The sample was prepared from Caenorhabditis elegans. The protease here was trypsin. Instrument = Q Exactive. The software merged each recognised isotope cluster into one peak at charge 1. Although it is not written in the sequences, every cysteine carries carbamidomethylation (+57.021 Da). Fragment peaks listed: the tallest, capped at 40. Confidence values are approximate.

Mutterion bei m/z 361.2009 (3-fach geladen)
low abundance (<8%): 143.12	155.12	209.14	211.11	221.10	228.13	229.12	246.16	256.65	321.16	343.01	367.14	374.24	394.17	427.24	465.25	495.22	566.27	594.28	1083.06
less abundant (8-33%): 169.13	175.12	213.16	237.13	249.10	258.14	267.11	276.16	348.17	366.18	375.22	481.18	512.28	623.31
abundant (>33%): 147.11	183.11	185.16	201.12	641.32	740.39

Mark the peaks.
147.11: y1 +K | 276.16: y2 +E | 375.22: y3 +V | 512.28: y4 +H | 256.65: y4²⁺ | 641.32: y5 +E | 321.16: y5²⁺ | 740.39: y6 +V | 427.24: y7²⁺ +L | 229.12: b2 +EV | 258.14: y2-H2O | 623.31: y5-H2O | 211.11: b2-H2O | 201.12: a2 | 185.16: internal VL-CO | 209.14: internal HV-CO | 213.16: internal VL | 237.13: internal HV | 249.10: internal EH-H2O | 267.11: internal EH | 348.17: internal VEH-H2O | 366.18: internal VEH | 465.25: internal VEHV | 495.22: internal EHVE

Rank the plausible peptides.
EVLVEHVEK (confidence 0.99)

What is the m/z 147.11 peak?
That's y1 at m/z 147.11, in other words the last residue (K), charge 1+.

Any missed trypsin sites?
No, none.